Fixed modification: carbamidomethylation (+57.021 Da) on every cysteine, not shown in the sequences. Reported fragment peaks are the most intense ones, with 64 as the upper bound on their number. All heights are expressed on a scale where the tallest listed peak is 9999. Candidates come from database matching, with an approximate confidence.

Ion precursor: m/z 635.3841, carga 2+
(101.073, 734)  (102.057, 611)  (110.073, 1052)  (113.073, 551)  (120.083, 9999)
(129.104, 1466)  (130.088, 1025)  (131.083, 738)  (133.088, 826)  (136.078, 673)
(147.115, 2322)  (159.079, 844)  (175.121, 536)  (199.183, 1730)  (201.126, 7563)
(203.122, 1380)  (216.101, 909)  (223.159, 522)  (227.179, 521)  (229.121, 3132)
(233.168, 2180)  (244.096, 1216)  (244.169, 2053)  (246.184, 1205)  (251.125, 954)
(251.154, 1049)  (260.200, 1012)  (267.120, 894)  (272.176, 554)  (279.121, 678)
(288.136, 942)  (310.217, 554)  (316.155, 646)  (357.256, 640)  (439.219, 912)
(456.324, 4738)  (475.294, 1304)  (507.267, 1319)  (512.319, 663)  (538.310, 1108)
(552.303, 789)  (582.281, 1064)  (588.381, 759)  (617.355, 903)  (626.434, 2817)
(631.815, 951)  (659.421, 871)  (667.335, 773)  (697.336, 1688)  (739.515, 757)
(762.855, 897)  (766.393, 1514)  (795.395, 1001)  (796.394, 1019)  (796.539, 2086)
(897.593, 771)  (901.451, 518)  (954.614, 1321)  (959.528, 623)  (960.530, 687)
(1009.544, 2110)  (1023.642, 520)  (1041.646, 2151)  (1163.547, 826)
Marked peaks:
129.104  y1-H2O
130.088  y1-NH3
147.115  y1
201.126  a2
216.101  int. GTG
229.121  b2
246.184  y2
310.217  int. PIV
316.155  b3
456.324  y4
512.319  y11-H2O 2+
626.434  y6
739.515  y7
796.539  y8
897.593  y9
954.614  y10
1023.642  y11-H2O
1041.646  y11
Assignment: DLSGTGLGLPIVK
Chance of being right: 99%
PTMs: none | Chemical formula: C57H100N14O18 | Intensity explained: 39% | Cleavages seen: 9 of 12 | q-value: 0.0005
Probably mixed in: HLGMLDQFGNEALSQLK, charge 3, m/z 634.33; its peaks: b2 251.154, y2 260.200, b4 439.219, y4 475.294, b5 552.303, y5 588.381, y6 659.421, b6 667.335, b7 795.395, y9 959.528

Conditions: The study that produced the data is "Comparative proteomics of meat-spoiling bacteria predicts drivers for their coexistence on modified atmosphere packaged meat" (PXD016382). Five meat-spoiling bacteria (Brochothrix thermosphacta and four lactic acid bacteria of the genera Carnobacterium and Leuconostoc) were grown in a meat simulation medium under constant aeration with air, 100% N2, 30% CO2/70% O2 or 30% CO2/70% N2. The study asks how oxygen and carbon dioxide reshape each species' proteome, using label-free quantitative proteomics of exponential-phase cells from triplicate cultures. Sample details: material: bacterial cells; medium: meat simulation medium; time: exponential growth phase. Proteins were proteolysed with trypsin. The instrument in this experiment was Q Exactive HF-X; ions were fragmented by HCD.